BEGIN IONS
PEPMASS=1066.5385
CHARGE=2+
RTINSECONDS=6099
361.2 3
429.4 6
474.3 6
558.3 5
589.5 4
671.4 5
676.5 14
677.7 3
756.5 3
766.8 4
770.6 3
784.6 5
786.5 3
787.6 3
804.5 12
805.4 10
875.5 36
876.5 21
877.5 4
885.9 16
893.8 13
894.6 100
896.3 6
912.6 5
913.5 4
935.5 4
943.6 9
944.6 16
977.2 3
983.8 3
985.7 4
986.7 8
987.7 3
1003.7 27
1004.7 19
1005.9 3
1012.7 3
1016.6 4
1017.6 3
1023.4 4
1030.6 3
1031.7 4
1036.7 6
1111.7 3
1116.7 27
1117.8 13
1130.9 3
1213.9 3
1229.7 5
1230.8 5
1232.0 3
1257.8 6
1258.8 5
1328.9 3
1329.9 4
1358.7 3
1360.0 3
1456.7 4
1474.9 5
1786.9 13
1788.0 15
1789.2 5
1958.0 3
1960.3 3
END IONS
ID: VFVPTDDELLQAQSDLWR
ID confidence: high, 99%
PTMs: none; Formula: C96H146N24O31; Mass error: +1.8 ppm; Share of listed intensity explained: 52%; Cleavages seen: 12 of 17; Order not fixed by the main ion series: V1-F2, P4-D7, E8-L9
Fragment matches: 361.2 = y2, 474.3 = y3, 589.5 = y4, 676.5 = y5, 677.7 = y5 13C, 756.5 = b7-H2O, 786.5 = y6-H2O, 804.5 = y6, 875.5 = y7, 876.5 = y7 13C, 893.8 = y15^2, 943.6 = y16^2, 985.7 = y8-H2O, 986.7 = y8-NH3, 987.7 = y8-NH3 13C, 1003.7 = y8, 1004.7 = y8 13C, 1016.6 = b9, 1111.7 = b10-H2O, 1116.7 = y9, 1117.8 = y9 13C, 1257.8 = b11, 1258.8 = b11 13C, 1328.9 = b12, 1358.7 = y11, 1786.9 = y15, 1788.0 = y15 13C, 1958.0 = b17

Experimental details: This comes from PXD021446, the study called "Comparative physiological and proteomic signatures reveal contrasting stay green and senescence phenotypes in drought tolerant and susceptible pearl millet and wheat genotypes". The study covers Triticum aestivum and [Pennisetum] glaucum subsp. monodii. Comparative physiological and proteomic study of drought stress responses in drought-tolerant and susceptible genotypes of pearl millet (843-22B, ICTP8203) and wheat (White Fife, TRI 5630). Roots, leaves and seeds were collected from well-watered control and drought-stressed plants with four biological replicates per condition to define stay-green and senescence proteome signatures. Conditions of this sample: extract: total protein, SDS-PAGE pre-fractionated, in-gel tryptic digest. Proteolysis: trypsin. How were the spectra acquired? On LTQ Orbitrap Elite, using CID. Fragments were measured at unit resolution, so match them within 0.5 m/z.